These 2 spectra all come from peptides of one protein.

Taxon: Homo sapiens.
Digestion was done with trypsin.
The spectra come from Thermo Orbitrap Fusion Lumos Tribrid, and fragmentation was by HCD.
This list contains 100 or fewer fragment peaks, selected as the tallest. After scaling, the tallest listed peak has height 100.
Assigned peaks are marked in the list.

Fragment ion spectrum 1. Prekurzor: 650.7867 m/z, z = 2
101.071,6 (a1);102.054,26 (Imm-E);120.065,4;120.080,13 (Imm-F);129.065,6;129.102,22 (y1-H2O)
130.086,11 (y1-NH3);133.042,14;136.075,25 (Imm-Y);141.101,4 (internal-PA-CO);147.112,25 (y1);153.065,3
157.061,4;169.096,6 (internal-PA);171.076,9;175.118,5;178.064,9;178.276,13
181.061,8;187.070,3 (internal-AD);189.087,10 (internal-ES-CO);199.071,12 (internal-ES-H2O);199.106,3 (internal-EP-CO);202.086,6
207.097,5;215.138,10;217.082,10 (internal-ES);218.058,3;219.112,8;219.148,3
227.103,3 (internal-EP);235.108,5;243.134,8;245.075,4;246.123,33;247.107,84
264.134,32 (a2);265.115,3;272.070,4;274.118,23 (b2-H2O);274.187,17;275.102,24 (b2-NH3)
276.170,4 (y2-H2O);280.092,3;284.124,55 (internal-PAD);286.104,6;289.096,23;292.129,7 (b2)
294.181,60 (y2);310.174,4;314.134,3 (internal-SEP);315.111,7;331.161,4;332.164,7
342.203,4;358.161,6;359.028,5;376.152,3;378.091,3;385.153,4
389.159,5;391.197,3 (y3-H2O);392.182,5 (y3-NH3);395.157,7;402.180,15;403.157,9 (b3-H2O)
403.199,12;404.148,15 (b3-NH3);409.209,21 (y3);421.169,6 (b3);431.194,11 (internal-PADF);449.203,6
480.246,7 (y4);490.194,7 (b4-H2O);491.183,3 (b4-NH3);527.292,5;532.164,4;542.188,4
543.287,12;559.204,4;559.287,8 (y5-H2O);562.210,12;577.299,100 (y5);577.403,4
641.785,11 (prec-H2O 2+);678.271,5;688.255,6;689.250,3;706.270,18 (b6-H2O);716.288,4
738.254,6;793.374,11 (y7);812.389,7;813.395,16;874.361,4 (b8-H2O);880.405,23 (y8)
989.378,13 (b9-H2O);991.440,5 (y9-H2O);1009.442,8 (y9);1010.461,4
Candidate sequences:
1) QYESSEPADFK (99%)

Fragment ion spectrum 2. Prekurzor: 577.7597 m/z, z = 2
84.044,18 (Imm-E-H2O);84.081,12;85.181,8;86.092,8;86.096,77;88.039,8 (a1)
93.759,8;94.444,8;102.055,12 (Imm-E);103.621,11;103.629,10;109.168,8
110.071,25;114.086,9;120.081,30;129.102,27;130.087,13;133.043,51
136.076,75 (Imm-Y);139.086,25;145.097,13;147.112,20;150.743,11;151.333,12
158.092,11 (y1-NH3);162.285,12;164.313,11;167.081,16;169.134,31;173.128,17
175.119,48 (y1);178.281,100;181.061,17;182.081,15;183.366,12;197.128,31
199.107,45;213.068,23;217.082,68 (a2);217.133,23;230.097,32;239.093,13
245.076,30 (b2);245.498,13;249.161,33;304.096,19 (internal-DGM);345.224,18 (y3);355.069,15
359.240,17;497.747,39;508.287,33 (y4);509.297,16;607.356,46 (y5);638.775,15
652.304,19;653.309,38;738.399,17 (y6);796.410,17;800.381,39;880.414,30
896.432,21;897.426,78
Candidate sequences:
1) DEDGMVYAVR (99%)

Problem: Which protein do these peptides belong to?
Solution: Cadherin-2 (CDH2, P19022).

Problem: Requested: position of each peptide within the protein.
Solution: QYESSEPADFK (70-80), DEDGMVYAVR (82-91).

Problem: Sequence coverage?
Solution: 21 of 906 residues covered (2%).